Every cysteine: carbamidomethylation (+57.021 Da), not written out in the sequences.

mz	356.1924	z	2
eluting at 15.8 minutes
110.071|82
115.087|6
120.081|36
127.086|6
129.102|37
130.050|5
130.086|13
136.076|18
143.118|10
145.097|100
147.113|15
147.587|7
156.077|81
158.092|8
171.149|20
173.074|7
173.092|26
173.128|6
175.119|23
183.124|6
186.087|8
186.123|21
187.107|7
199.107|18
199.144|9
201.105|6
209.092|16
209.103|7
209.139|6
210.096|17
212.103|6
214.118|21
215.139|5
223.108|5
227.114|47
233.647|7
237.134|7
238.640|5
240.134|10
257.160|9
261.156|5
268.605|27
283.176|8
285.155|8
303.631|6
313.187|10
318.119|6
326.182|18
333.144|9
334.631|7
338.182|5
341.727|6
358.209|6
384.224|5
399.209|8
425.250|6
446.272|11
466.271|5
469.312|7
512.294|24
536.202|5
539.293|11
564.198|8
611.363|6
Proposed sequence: TANVVAH [very high]
Monoisotopic mass: 710.3711 Da; Intensity explained: 42%; Cleavages seen: 5 of 6; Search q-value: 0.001; Measured neutral mass: 710.370 Da; Specificity: one end was not made by the enzyme
Annotated peaks:
- a2, 145.097
- imm(H), 110.071
- y1, 156.077
- y2, 227.114
- b2, 173.092
- y3, 326.182
- y5, 539.293
- int(NVV), 313.187
- int(ANV), 285.155
- y2-18, 209.103
- y4, 425.250
- int(ANVV), 384.224

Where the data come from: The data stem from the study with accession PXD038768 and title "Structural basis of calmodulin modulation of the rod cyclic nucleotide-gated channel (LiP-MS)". Sampled organism(s): Bos taurus. Sample conditions: material: rod outer segment membranes. Digestion protease: trypsin. Data were collected with HCD fragmentation on Orbitrap Exploris 480.